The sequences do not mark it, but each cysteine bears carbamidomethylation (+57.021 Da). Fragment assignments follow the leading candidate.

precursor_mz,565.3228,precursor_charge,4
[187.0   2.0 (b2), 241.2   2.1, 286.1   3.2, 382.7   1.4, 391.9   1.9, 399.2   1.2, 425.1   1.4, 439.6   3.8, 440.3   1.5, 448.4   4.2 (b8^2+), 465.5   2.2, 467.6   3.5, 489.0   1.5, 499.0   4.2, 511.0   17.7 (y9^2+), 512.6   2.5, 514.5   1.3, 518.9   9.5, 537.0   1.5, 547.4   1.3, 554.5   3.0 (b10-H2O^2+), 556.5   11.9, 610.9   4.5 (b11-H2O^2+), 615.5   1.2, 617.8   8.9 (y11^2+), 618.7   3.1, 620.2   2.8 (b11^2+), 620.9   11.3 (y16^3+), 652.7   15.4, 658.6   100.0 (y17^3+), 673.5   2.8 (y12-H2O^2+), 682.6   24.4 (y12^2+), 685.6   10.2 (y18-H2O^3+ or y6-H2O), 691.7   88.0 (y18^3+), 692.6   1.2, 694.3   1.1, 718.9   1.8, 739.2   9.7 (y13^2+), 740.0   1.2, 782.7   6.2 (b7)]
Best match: DAVLNRLIETLSTESILSKR [75%]; else DAVINRLIETLSTESILSKR [15%]

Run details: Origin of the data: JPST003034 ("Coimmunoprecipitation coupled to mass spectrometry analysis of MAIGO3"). Taxonomy: Arabidopsis thaliana. The study seeks proteins that interact with MAIGO3, a plant-specific ER transmembrane protein that stabilizes Golgi-associated ER exit sites in Arabidopsis. GFP-MAIGO3 was immunoprecipitated and co-purified proteins were identified by mass spectrometry. The proteins underwent trypsin digestion. Instrument = LTQ Orbitrap. Expect fragment mass errors of up to 0.5 m/z.